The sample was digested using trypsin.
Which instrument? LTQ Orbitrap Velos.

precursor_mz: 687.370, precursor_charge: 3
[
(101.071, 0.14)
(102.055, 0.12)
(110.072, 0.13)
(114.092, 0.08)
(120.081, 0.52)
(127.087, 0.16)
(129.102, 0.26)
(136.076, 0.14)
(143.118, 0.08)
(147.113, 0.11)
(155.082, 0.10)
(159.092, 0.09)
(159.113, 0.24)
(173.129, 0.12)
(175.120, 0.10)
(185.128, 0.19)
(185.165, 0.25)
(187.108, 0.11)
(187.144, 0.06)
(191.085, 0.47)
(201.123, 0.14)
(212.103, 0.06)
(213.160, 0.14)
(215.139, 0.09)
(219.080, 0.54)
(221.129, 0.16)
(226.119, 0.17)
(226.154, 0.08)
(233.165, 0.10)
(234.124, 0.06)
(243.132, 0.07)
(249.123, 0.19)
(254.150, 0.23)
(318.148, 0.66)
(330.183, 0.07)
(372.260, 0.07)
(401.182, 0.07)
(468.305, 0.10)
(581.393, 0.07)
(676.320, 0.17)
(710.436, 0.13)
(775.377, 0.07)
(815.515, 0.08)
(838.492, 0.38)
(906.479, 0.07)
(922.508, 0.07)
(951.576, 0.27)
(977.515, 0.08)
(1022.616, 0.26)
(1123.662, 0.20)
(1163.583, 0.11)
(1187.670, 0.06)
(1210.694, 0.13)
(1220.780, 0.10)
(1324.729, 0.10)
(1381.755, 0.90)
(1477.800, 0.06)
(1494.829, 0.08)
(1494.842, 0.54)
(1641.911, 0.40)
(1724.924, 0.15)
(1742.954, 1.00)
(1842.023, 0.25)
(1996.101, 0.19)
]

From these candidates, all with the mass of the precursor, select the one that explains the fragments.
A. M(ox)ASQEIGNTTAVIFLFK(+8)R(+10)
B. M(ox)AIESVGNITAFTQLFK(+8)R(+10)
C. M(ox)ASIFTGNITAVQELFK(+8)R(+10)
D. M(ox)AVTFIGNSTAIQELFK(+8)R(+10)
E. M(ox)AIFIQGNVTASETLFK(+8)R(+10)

D, namely M(ox)AVTFIGNSTAIQELFK(+8)R(+10).

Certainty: secure, 99%
Matched peaks: 1742.954 -> y_15; 1381.755 -> y_12; 318.148 -> b_3; 1494.842 -> y_13; 219.080 -> b_2; 120.081 -> Imm-F; 191.085 -> a_2; 1641.911 -> y_14; 838.492 -> y_6; 951.576 -> y_7; 1022.616 -> y_8; 1842.023 -> y_16; 254.150 -> b_3-CH4SO; 1123.662 -> y_9; 249.123 -> internal TF; 185.128 -> y_1; 221.129 -> internal TF-CO; 101.071 -> Imm-Q; 201.123 -> internal VT; 1210.694 -> y_10; 710.436 -> y_5; 102.055 -> Imm-E; 173.129 -> internal VT-CO; 155.082 -> b_2-CH4SO; 468.305 -> y_3; 1324.729 -> y_11; 215.139 -> internal EL-CO; 243.132 -> internal EL; 581.393 -> y_4; 401.182 -> b_4-H2O